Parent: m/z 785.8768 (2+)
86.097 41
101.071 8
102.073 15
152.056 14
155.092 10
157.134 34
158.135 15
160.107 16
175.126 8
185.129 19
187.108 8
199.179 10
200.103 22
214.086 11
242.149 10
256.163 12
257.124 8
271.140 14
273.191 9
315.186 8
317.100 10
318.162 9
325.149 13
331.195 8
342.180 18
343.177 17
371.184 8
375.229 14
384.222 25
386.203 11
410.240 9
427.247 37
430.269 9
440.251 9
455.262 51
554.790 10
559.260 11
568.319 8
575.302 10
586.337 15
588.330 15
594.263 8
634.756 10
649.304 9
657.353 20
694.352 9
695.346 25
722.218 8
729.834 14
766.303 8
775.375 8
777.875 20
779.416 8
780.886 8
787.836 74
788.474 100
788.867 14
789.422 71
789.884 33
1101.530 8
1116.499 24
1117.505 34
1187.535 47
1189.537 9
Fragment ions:
375.229  y3 +DLK
575.302  y5 +AE
1116.499  y10
1187.535  y11 +A
594.263  y11 2+
185.129  b2 +IA
256.163  b3 +A
384.222  b4 +Q
455.262  b5 +A
649.304  y12-H2O 2+
157.134  a2
271.140  int. AAQ
86.097  imm(L/I)
101.071  imm(Q)
Matches:
#1 IAAQAPDVDDAEDLK, about even, 45%
#2 LAAQAPDVDDAEDLK, about even, 45%
I/L variants: identical fragment masses.
Precursor neutral mass: 1569.739 Da

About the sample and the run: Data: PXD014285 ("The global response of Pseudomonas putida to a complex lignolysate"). The specimen is from Pseudomonas putida KT2440. Conditions of this sample: strain: KT2440; material: cell pellet; time: 10 hours. The protease here was trypsin. The mass spectrometer was 6550 iFunnel Q-TOF LC/MS.